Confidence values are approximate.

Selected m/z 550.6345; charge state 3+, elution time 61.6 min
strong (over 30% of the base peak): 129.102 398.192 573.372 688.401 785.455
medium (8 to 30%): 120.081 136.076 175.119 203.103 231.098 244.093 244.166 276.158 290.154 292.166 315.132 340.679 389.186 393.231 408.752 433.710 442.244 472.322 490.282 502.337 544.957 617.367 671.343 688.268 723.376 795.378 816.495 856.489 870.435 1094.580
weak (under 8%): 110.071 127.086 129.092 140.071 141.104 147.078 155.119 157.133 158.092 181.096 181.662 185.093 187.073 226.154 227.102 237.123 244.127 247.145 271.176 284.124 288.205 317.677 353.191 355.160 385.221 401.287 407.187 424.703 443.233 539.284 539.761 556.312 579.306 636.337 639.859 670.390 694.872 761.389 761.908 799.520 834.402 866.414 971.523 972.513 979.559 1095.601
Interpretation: KDQAIDYKDTALLR
How sure: very strong
Modifications: none
Molecular formula: C72H120N20O24
Intensity explained: 39%
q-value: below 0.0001
Ions assigned: 175.119 y1+, 288.205 y2+, 401.287 y3+, 472.322 y4+, 573.372 y5+, 688.401 y6+, 816.495 y7+, 408.752 y7++, 979.559 y8+, 490.282 y8++, 1094.580 y9+, 639.859 y11++, 761.389 y13++, 244.127 b2+, 443.233 b4+, 556.312 b5+, 671.343 b6+, 834.402 b7+, 158.092 y1-NH3+, 271.176 y2-NH3+, 670.390 y6-H2O+, 694.872 y12-H2O++, 227.102 b2-NH3+, 355.160 b3-NH3+, 539.284 b5-NH3+, 544.957 parent-NH3+++, 315.132 internal-DQA, 136.076 immonium Y
Apparently also in the isolation window: RLDGHTDAPADLLTR, 3+, precursor 550.96. Ions: 385.221 b3+, 442.244 b4+, 502.337 y4+, 617.367 y5+, 785.455 y7+, 795.378 b7+, 856.489 y8+, 866.414 b8+, 971.523 y9+

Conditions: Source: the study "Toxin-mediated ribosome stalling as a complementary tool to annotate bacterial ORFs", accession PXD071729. This sample is of Mycobacterium tuberculosis H37Rv origin. Peptides were generated by digestion with trypsin. These spectra were measured on Orbitrap Eclipse.